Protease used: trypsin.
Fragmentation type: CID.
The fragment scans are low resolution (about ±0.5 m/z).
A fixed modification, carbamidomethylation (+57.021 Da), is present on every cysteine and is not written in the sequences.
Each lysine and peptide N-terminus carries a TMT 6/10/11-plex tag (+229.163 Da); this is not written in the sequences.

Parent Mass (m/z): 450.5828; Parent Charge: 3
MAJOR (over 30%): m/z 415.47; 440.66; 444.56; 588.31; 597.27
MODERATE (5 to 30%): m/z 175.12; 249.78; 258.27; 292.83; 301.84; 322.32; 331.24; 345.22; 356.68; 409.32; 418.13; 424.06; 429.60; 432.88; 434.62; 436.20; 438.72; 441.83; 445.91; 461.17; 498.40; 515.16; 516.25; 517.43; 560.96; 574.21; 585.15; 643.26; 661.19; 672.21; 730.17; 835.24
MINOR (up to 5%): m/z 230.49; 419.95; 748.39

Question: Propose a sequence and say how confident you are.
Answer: SGSISSSPSRR
P(correct): 0.99

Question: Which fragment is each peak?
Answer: [(175.12, "y1"), (230.49, "y6 3+"), (258.27, "y4 2+"), (301.84, "y5 2+"), (322.32, "b5-H2O 2+"), (331.24, "y2 or b5 2+"), (345.22, "y6 2+ or y10 3+"), (409.32, "b7-H2O 2+"), (436.20, "y8-H2O 2+"), (444.56, "precursor-H2O 3+"), (461.17, "b3"), (515.16, "y4"), (516.25, "y4 isotope"), (574.21, "b4"), (588.31, "b10 2+"), (643.26, "b5-H2O"), (661.19, "b5"), (672.21, "y6-NH3"), (748.39, "b6"), (835.24, "b7")]

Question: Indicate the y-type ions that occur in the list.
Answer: y1, y4, y5 and y6.

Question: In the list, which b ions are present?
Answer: b3, b4, b5, b6, b7 and b10.

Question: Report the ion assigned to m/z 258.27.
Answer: m/z 258.27 represents y4 2+, namely the last 4 residues (PSRR), charge 2+.

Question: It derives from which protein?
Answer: Delta(14)-sterol reductase LBR (Lbr, Q3U9G9), residues 65 to 75.